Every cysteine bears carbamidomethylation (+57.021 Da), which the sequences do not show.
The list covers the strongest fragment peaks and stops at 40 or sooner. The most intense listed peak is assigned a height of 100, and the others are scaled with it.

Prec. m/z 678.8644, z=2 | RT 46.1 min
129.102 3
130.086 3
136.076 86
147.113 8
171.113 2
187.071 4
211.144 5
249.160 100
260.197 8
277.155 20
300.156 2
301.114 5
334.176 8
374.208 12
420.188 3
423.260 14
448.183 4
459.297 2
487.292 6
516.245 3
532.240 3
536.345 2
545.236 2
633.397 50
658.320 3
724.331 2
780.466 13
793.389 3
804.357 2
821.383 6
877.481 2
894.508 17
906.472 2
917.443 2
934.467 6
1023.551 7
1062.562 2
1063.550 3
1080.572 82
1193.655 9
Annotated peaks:
- 129.10: y1-H2O
- 130.09: y1-NH3
- 136.08: immonium Y
- 147.11: y1
- 171.11: int. LG
- 187.07: int. GE
- 211.14: int. PL
- 249.16: a2
- 260.20: y2
- 277.16: b2
- 300.16: int. LGE
- 301.11: int. GEN
- 334.18: b3
- 374.21: int. PLY
- 423.26: y3
- 448.18: int. GENF
- 487.29: int. PLYL
- 536.35: y4
- 633.40: y5
- 724.33: b6
- 780.47: y6
- 793.39: a7
- 804.36: b7-NH3
- 821.38: b7
- 877.48: y7-NH3
- 894.51: y7
- 906.47: a8
- 917.44: b8-NH3
- 934.47: b8
- 1023.55: y8
- 1062.56: y9-H2O
- 1063.55: y9-NH3
- 1080.57: y9
- 1193.66: y10
Assignment: YLGENFPLYLK, 99%
Modifications: none
Formula: C67H97N13O17
Theoretical neutral mass: 1355.7125 Da
Matched intensity: 97%
Backbone bonds with an ion: 10 of 10
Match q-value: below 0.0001
Measured neutral mass: 1355.714 Da

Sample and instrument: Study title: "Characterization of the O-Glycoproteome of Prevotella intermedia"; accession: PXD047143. Biological source: Prevotella intermedia ATCC 25611 = DSM 20706. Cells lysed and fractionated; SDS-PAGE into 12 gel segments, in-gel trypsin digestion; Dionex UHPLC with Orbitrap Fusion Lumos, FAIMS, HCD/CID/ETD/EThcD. Experimental condition: strain: ATCC 25611. The sample was digested using trypsin. Run on Orbitrap Fusion Lumos.